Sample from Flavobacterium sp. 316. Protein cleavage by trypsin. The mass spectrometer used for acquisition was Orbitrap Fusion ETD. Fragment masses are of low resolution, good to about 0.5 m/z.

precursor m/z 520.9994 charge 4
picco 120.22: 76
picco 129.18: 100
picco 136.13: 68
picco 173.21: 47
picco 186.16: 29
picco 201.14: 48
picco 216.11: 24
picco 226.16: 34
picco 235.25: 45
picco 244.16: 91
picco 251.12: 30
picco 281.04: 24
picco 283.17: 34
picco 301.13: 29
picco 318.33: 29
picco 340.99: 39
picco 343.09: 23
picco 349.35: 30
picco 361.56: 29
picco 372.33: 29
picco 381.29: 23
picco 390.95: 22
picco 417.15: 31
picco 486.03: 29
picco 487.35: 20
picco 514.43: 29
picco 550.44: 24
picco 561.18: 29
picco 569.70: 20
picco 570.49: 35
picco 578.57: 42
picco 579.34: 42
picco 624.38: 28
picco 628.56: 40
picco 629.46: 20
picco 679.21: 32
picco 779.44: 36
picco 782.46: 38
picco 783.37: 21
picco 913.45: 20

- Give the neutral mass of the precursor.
  2079.968 Da, i.e. (m/z − 1.00728) × 4.

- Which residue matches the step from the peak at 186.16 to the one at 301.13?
  The peaks are 114.97 apart, matching aspartate (D) with residue mass 115.03.

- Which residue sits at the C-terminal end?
  Lysine, written K.

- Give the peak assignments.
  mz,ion
244.16,y2
372.33,y3
487.35,y4
624.38,y5
913.45,y8
514.43,y9^2+
628.56,y11^2+
679.21,y12^2+
186.16,b2
301.13,b3
129.18,y1-18
226.16,y2-18
283.17,b3-18
561.18,b5-17
578.57,y10^2+ or b5
120.22,Imm-F
136.13,Imm-Y

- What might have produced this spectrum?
  GKDYNFTVENM[+15.9949]AAHDKPK
Probability: 0.99
Alternative assignments: none found

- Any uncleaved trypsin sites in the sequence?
  1, on the C-terminal side of K2.

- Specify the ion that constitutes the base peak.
  The ion at m/z 129.18 is y1-18, corresponding to the last residue (K), charge 1+ after loss of water.